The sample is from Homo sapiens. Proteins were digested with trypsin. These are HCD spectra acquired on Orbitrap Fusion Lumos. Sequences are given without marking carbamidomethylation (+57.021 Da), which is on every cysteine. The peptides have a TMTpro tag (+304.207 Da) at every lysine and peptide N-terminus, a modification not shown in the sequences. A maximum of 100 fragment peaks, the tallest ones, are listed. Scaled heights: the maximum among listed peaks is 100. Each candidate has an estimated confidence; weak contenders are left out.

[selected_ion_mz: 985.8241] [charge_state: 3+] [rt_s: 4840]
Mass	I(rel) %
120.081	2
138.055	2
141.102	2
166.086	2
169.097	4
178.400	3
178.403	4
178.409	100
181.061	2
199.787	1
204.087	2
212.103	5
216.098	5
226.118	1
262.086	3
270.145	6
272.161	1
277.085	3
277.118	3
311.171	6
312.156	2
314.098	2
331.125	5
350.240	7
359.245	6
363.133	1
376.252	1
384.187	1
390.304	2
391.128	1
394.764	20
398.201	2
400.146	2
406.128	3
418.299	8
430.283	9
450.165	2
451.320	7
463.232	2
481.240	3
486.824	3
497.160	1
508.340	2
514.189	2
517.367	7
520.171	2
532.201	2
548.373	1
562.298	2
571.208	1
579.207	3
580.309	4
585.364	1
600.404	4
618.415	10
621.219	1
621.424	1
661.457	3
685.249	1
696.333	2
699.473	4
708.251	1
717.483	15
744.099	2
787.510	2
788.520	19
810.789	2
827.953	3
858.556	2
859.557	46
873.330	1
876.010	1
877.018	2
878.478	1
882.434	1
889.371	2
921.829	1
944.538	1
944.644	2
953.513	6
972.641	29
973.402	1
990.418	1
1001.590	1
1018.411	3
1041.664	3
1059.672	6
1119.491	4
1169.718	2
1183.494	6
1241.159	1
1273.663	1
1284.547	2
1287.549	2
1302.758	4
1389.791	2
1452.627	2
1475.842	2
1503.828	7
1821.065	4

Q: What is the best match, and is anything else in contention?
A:
#1 IVTVAAISQDSNPATPNVSTNM[+15.9949]EEF - 99%

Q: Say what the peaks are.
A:
mz,ion
120.081,imm(F)
166.086,y1
270.145,internal PAT
272.161,internal TVA
277.118,y2-H2O
311.171,internal PNV
331.125,internal SQD
363.133,internal TNM[+15.9949]
384.187,internal NPAT
390.304,a1
391.128,internal NM[+15.9949]E
398.201,internal PNVS
406.128,internal M[+15.9949]EE
418.299,b1
450.165,internal STNM[+15.9949]
481.240,internal PATPN
517.367,b2
520.171,internal NM[+15.9949]EE
571.208,y4
580.309,internal PATPNV
600.404,b3-H2O
618.415,b3
685.249,y5
699.473,b4-H2O
717.483,b4
788.520,b5
859.557,b6
873.330,y7
944.644,a7
972.641,b7
1041.664,b8-H2O
1059.672,b8
1119.491,y10-CH4SO
1169.718,b9-H2O
1183.494,y10
1284.547,y11
1302.758,b10
1389.791,b11
1452.627,y13
1475.842,a12
1503.828,b12

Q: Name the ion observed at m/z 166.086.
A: The ion observed at m/z 166.086 is y1. It represents the last residue (F), charge 1+.

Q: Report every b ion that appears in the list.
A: b1, b2, b3, b4, b5, b6, b7, b8, b10, b11 and b12.